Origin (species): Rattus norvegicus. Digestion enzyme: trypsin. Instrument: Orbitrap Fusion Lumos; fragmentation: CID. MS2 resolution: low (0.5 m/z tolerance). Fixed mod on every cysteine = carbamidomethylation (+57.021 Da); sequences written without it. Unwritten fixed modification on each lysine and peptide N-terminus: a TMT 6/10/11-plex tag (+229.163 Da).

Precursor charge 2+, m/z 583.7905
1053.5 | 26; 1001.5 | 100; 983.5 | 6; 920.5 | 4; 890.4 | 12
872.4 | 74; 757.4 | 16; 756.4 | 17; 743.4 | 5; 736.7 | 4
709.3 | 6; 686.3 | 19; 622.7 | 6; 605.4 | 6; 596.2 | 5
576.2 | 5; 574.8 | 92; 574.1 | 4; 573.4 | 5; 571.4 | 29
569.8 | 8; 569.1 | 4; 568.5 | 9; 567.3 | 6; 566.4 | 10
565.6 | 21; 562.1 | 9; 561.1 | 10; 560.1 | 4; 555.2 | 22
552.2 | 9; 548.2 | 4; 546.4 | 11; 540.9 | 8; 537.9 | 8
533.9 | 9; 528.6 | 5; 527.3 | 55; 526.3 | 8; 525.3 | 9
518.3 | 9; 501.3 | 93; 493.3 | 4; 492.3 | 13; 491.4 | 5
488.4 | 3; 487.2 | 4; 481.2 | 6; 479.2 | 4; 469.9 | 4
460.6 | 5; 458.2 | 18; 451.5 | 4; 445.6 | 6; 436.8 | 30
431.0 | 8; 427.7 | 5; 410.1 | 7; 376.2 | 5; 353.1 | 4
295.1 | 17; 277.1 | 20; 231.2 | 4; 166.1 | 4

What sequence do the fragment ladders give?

Precursor at m/z 583.7905 and 2+, hence neutral mass 1165.566 Da.

y fragments, read from the C-terminus, starting with one water and one proton (19.018):
y1 166.1: +147.1 = F
y2 295.1: +129.0 = E
y? 481.2: +186.1 = maybe W, or A + D, or E + G, or S + V; order not shown
y? 596.2: +115.0 = D
y? 709.3: +113.1 = L/I
What is left from the last y ion to MH+: 457.3 = maybe D + L/I, or E + V, or M + P, or N + N, after taking off the terminal +229.16; order not shown

From a start of one proton (1.007), the b ions read from the N-terminal end:
b2 458.2: +457.2 = maybe D + L/I, or E + V, or M + P, or N + N, after taking off the terminal +229.16; order not shown
b3 571.4: +113.2 = L/I
b4 686.3: +114.9 = D
b5 743.4: +57.1 = G
b6 872.4: +129.0 = E
b7 1001.5: +129.1 = E
Last b ion to MH+ minus water: 147.1 = F

Sequence with mass gaps: <gap 457.2>LDGEEF. L stands for leucine or isoleucine, which have the same mass.

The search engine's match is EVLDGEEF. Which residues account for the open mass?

- [TMT6plex]-EV: calculated 457.274, observed 457.2
Peptide mass: 1165.571 Da (calculated).

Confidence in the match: secure, 99%
Explained peaks: {"166.1": "y1", "295.1": "y2", "481.2": "y4", "596.2": "y5", "709.3": "y6", "458.2": "b2", "571.4": "b3", "686.3": "b4", "743.4": "b5", "872.4": "b6", "1001.5": "b7", "277.1": "y2-18", "983.5": "b7-18", "574.8": "p-18(2+)"}